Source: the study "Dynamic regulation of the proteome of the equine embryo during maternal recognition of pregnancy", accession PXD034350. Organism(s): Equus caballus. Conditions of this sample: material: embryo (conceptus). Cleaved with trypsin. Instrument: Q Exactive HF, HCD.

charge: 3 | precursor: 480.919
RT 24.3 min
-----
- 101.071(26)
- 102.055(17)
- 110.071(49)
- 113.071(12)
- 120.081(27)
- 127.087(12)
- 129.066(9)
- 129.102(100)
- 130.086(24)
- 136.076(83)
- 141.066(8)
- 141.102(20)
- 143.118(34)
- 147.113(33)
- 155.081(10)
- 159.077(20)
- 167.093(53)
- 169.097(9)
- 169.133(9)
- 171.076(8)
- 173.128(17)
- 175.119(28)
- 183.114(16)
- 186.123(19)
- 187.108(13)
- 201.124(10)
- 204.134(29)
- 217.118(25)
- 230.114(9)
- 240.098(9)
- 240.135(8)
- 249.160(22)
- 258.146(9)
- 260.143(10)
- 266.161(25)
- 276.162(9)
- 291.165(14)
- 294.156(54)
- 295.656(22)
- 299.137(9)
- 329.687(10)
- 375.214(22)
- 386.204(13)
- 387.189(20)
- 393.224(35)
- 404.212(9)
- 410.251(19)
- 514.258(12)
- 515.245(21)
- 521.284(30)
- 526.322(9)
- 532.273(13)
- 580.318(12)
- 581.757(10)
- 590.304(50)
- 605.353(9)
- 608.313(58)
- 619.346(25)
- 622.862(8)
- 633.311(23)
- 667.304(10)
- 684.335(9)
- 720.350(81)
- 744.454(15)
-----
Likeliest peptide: (+57.02)-HVVQSLSTQQEK (prob. 45%) or H(+57.02)VVQSLSTQQEK (prob. 30%)
Peak annotations (top candidate): 147.113: y1, 404.212: y3, 532.273: y4, 633.311: y5, 720.350: y6, 294.156: b2, 393.224: b3, 521.284: b4, 608.313: b5, 129.102: y1-H2O, 130.086: y1-NH3, 258.146: y2-H2O, 386.204: y3-H2O, 387.189: y3-NH3, 514.258: y4-H2O, 515.245: y4-NH3, 375.214: b3-H2O, 590.304: b5-H2O, 295.656: b5-H2O²⁺, 167.093: a1, 266.161: a2, 580.318: a5, 173.128: internal-SL-CO, 183.114: internal-SL-H2O, 201.124: internal-SL, 230.114: internal-TQ, 101.071: immonium Q, 102.055: immonium E, 110.071: immonium H